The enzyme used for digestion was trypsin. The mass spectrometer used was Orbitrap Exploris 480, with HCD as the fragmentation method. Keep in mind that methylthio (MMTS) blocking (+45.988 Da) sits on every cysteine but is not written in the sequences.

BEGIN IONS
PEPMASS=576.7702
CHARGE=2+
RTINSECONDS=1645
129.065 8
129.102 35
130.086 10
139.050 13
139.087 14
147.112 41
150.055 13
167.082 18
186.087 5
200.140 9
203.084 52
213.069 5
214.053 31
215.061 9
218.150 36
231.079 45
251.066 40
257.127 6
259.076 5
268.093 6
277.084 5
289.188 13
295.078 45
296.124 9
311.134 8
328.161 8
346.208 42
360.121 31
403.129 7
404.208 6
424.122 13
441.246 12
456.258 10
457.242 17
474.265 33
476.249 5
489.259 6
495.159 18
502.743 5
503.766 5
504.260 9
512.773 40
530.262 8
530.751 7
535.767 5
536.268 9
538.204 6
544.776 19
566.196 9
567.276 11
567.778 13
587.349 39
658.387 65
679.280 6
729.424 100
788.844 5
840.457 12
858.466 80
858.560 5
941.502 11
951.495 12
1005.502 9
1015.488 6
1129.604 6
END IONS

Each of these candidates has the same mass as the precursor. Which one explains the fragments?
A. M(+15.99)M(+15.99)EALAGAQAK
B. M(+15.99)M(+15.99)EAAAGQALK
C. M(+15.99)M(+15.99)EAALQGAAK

Candidate C. Matches among the b and y ions: 12 for A, 10 for B and 15 for C.

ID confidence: 99%
Peak identities: int GA 129.065; y1-H2O 129.102; y1-NH3 130.086; y1 147.112; int QG 186.087; y2-H2O 200.140; y2 218.150; b2-CH4SO 231.079; int M(+15.99)E-H2O 259.076; int M(+15.99)E 277.084; y3 289.188; b2 295.078; int QGAA 328.161; y4 346.208; b3-CH4SO 360.121; b3 424.122; y5-NH3 457.242; y5 474.265; b4 495.159; precursor-CH4SO^2+ 544.776; b5 566.196; y6 587.349; y7 658.387; b6 679.280; y8 729.424; y9-H2O 840.457; y9 858.466; y10-CH4SO 941.502; y10 1005.502